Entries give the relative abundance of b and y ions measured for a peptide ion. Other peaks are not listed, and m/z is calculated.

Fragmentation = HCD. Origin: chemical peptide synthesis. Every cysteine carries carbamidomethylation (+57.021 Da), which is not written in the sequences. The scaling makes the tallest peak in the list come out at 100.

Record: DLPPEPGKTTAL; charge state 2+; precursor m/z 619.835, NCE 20
132.102 | 1 y1
203.139 | 1 y2
229.118 | 2 b2
304.187 | 1 y3
326.171 | 2 b3
405.234 | 1 y4
423.224 | 1 b4
457.253 | 1 y9^2
505.779 | 100 y10^2
518.769 | 1 b10^2
552.266 | 1 b5
554.288 | 1 b11^2
562.322 | 1 y11^2
649.319 | 1 b6
687.404 | 3 y7
816.446 | 1 y8
834.436 | 1 b8
913.499 | 5 y9
935.483 | 1 b9
1010.552 | 2 y10
1036.531 | 1 b10
1107.568 | 1 b11

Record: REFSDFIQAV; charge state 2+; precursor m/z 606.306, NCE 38
118.086 | 15 y1
189.123 | 13 y2
286.151 | 2 b2
317.182 | 2 y3
433.219 | 1 b3
520.251 | 1 b4
635.278 | 100 b5
782.347 | 82 b6
895.431 | 26 b7
1023.489 | 10 b8
1094.526 | 1 b9

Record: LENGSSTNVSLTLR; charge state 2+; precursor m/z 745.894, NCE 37
175.119 | 41 y1
243.134 | 45 b2
288.203 | 18 y2
357.177 | 3 b3
389.251 | 29 y3
502.335 | 16 y4
589.367 | 100 y5
688.435 | 38 y6
802.478 | 53 y7
903.526 | 53 y8
990.558 | 80 y9
1077.590 | 42 y10
1134.611 | 57 y11
1248.654 | 63 y12
1377.697 | 5 y13

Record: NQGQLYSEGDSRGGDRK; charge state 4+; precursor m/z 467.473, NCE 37
140.085 | 1 y3^3
147.113 | 3 y1
243.109 | 35 b2
259.144 | 1 y7^3
300.130 | 12 b3
303.214 | 15 y2
316.493 | 1 y9^3
344.696 | 1 y6^2
388.212 | 83 y7^2
428.189 | 32 b4
445.726 | 4 y8^2
474.236 | 40 y9^2
523.253 | 2 y14^3
532.284 | 11 y5
538.758 | 23 y10^2
541.273 | 25 b5
574.259 | 6 b16^3
582.274 | 100 y11^2
663.805 | 15 y12^2
720.347 | 3 y13^2